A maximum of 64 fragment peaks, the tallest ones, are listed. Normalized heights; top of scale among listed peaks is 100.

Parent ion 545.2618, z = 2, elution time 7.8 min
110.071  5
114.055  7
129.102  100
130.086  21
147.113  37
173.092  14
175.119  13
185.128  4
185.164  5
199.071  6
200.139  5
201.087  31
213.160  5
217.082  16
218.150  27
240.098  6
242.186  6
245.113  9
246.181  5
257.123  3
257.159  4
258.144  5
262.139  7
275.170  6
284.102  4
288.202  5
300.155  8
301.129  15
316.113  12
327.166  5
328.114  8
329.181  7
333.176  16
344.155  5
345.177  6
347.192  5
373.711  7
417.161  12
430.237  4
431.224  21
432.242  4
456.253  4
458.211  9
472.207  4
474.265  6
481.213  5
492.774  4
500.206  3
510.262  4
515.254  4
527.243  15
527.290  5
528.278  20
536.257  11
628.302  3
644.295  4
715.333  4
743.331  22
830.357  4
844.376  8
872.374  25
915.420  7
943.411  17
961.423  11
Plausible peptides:
1. (ac)-ADDRKDEAK (99%)
Chemical formula: C43H72N14O19; Error: -0.7 ppm; Share of listed intensity explained: 56%; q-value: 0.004; Protein match: Microtubule-associated protein (MAP2, F1MEW3); Location: 2-10; Taxon: Bos taurus; Neutral mass: 1088.509 Da; Residues the ladder does not order: none
Ion assignments:
| m/z | ion |
|---|---|
| 114.055 | b1 |
| 129.102 | y1-H2O |
| 130.086 | y1-NH3 |
| 147.113 | y1 |
| 200.139 | y2-H2O |
| 201.087 | a2 |
| 218.150 | y2 |
| 316.113 | a3 |
| 329.181 | y3-H2O |
| 347.192 | y3 |
| 373.711 | y6 2+ |
| 431.224 | y7 2+ |
| 472.207 | b8 2+ |
| 500.206 | b4 |
| 515.254 | DDRK internal |
| 536.257 | p-H2O 2+ |
| 628.302 | b5 |
| 715.333 | a6 |
| 743.331 | b6 |
| 844.376 | a7 |
| 872.374 | b7 |
| 915.420 | a8 |
| 943.411 | b8 |

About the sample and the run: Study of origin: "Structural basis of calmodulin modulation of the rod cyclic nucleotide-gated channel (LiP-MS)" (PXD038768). The sample comes from Bos taurus. Limited proteolysis coupled to mass spectrometry (LiP-MS) was used to map structural changes in the rod cyclic nucleotide-gated channel when it binds calmodulin, directly in native bovine rod outer segment membranes. Membrane suspensions were incubated with increasing amounts of calmodulin (0-3 ug) and briefly digested with proteinase K (LiP), or mock-treated with water as trypsin-only controls, in quadruplicates. Rod outer segments in LiP buffer, calmodulin titration, 5 min proteinase K or water, boiled, deoxycholate, TCEP/iodoacetamide, trypsin/Lys-C, C18 cleanup; Easy-nLC 1200 C18 120 min gradient, Orbitrap Exploris 480, 41-window DIA; pooled DDA for library. Recorded for this sample: material: rod outer segment membranes. Digestion was done with trypsin. Fragmentation: HCD; instrument: Orbitrap Exploris 480.